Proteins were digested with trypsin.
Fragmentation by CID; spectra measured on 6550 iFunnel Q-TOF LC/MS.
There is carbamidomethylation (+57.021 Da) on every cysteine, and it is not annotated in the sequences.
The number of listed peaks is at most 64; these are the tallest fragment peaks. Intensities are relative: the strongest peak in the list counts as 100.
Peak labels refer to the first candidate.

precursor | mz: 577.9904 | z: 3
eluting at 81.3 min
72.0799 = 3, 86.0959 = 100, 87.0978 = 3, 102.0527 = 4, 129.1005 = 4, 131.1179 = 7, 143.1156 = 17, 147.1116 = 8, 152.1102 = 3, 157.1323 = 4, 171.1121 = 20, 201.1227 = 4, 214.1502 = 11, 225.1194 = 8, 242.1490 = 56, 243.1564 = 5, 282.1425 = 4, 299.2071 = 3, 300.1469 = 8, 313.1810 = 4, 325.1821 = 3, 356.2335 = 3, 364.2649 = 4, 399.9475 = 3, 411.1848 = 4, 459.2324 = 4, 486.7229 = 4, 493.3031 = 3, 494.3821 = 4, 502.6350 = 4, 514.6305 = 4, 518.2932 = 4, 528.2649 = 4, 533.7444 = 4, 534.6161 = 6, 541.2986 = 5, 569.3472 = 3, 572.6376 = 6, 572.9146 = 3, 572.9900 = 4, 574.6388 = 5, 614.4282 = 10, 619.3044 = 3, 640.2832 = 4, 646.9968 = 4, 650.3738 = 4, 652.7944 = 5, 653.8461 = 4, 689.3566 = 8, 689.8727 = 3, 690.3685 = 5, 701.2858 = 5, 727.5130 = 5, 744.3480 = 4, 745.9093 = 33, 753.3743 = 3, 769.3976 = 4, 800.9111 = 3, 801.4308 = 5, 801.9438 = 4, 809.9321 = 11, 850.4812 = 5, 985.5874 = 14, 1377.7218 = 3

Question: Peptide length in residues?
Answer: It has 15 residues.

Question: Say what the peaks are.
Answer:
| m/z | ion |
|---|---|
| 147.1116 | y1 |
| 850.4812 | y7 |
| 653.8461 | y11²⁺ |
| 1377.7218 | y12 |
| 689.3566 | y12²⁺ |
| 745.9093 | y13²⁺ |
| 809.9321 | y14²⁺ |
| 242.1490 | b2 |
| 541.2986 | b5 |
| 769.3976 | b7 |
| 129.1005 | y1-H2O |
| 243.1564 | y4-H2O²⁺ |
| 801.4308 | y14-NH3²⁺ |
| 225.1194 | b2-NH3 |
| 86.0959 | imm L/I |
| 87.0978 | imm L/I 13C |

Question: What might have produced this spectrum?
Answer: IQLADLDLAEFDIKK, 99%